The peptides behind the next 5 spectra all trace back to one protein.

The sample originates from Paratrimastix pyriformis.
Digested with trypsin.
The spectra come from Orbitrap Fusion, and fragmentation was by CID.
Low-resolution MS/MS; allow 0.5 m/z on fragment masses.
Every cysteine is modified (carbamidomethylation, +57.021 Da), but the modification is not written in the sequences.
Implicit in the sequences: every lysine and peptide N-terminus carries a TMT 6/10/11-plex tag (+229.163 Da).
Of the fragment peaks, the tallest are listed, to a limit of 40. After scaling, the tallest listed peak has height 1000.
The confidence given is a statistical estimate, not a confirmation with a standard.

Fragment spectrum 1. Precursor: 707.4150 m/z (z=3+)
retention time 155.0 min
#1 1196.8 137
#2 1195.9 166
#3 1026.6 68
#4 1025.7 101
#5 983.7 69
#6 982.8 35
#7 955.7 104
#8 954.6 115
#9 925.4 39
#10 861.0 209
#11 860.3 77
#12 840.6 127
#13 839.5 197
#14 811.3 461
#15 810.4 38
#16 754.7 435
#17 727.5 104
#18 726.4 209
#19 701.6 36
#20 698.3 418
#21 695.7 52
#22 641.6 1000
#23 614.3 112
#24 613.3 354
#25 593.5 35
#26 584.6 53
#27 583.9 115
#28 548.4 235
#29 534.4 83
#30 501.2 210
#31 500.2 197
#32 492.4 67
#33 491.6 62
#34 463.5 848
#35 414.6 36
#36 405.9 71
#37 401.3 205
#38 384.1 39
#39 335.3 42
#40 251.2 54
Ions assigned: y3 +PER at 401.3 | y4 +V at 500.2 | y5 +L at 613.3 | y6 +L at 726.4 | y7 +L at 839.5 | y8 +D at 954.6 | y9 +A at 1025.7 | y11 +GL at 1195.9 | b2 +RD at 501.2 | b5(2+) +PVL at 405.9 | b6 +D at 925.4 | b6(2+) at 463.5 | b8(2+) +GL at 548.4 | b9(2+) +A at 583.9 | b10(2+) +D at 641.6 | b11(2+) +L at 698.3 | b12(2+) +L at 754.7 | b13(2+) +L at 811.3 | y3-NH3 at 384.1 | precursor-H2O(3+) at 701.6 | y5 M+1 at 614.3 | y6 M+1 at 727.5 | y7 M+1 at 840.6 | y9 M+1 at 1026.6 | y11 M+1 at 1196.8
Candidate peptides:
1. RDPVLDGLADLLLVPER (prob. 0.99)

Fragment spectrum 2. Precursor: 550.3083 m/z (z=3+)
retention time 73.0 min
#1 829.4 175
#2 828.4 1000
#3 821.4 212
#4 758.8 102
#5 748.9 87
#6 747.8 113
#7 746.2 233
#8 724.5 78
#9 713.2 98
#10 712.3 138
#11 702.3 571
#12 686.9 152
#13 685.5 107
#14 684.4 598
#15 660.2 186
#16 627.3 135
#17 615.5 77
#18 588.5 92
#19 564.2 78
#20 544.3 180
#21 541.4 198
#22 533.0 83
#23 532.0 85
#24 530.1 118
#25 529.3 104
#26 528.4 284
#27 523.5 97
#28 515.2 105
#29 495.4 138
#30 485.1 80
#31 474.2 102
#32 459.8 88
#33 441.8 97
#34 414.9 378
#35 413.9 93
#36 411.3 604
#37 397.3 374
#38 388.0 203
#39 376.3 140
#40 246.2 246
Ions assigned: y2 +AR at 246.2 | y4 +VE at 474.2 | y5 +W at 660.2 | y7 +PA at 828.4 | y7(2+) at 414.9 | b3 +ALA at 485.1 | b5 +AA at 627.3 | b6 +G at 684.4 | b7 +H at 821.4 | b7(2+) at 411.3 | b8(2+) +P at 459.8 | b9(2+) +A at 495.4 | b10(2+) +W at 588.5 | b12(2+) +VE at 702.3 | precursor-H2O(3+) at 544.3 | b6 M+1 at 685.5 | y7 M+1 at 829.4
Candidate peptides:
1. ALAAAGHPAWVEAR (prob. 0.99)

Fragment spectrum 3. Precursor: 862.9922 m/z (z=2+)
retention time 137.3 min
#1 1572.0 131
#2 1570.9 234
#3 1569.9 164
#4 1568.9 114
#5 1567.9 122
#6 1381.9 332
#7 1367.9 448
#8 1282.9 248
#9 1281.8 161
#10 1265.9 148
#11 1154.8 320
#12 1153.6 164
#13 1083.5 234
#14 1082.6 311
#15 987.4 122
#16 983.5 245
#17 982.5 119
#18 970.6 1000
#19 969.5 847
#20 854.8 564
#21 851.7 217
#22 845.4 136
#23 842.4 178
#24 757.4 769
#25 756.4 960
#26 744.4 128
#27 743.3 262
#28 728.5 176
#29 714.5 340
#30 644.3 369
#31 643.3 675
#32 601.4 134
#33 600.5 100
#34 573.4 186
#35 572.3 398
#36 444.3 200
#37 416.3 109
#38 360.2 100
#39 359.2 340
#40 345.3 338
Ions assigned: y3 +ALR at 359.2 | y7 at 743.3 | y9 +PE at 969.5 | y10 +L at 1082.6 | y11 +A at 1153.6 | y12 +Q at 1281.8 | b1 +D at 345.3 | b2 +V at 444.3 | b3 +Q at 572.3 | b4 +A at 643.3 | b5 +L at 756.4 | b7 +PE at 982.5 | a2 at 416.3 | a5 at 728.5 | precursor-NH3(2+) at 854.8 | y3 M+1 at 360.2 | b3 M+1 at 573.4 | y7 M+1 at 744.4 | y10 M+1 at 1083.5
Candidate peptides:
1. DVQALPEVLGDALR (prob. 0.99)

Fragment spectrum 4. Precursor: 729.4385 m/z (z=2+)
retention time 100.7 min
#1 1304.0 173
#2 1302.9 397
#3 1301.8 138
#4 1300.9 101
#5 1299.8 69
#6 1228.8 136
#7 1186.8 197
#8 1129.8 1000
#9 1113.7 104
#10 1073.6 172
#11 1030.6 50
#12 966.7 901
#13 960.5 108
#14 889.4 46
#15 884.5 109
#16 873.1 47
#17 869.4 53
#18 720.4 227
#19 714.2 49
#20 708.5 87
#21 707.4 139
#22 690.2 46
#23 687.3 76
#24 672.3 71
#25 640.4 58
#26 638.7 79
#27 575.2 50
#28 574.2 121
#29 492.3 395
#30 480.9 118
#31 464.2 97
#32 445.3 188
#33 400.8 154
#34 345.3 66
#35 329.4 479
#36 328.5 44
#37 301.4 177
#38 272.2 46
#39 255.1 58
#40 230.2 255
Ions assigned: y2 +PR at 272.2 | y6 at 640.4 | y9 +PTQ at 966.7 | y10 +Y at 1129.8 | b1 +V at 329.4 | b2 +Y at 492.3 | b6 at 889.4 | b7 +A at 960.5 | b8 +L at 1073.6 | b9 +L at 1186.8 | y2-NH3 at 255.1 | b4-H2O at 672.3 | a1 at 301.4 | a2 at 464.2 | precursor-H2O(2+) at 720.4
Candidate peptides:
1. VYPTQAALLPR (prob. 0.99)

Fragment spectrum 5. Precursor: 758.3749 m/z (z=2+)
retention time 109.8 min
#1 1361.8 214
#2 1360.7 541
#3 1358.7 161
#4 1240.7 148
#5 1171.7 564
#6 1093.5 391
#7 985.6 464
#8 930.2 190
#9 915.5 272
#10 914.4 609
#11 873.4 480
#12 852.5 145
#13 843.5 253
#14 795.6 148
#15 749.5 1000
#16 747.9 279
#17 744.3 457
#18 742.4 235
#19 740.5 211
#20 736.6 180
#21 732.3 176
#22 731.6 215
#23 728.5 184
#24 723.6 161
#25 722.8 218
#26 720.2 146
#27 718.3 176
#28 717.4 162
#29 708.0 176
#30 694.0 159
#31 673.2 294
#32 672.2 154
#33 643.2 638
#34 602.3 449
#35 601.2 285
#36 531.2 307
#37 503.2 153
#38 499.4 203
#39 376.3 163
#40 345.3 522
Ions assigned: y5 at 643.2 | y7 +AE at 843.5 | y8 +A at 914.4 | y9 +A at 985.6 | y10 +W at 1171.7 | b1 +D at 345.3 | b2 +W at 531.2 | b3 +A at 602.3 | b4 +A at 673.2 | b5 +A at 744.3 | b6 +E at 873.4 | b8 +GY at 1093.5 | b9 +F at 1240.7 | a2 at 503.2 | precursor-H2O(2+) at 749.5 | y8 M+1 at 915.5
Candidate peptides:
1. DWAAAEGYFTR (prob. 0.99)

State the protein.
AAA ATPase midasin (PAPYR_4090, A0ABQ8UKG5).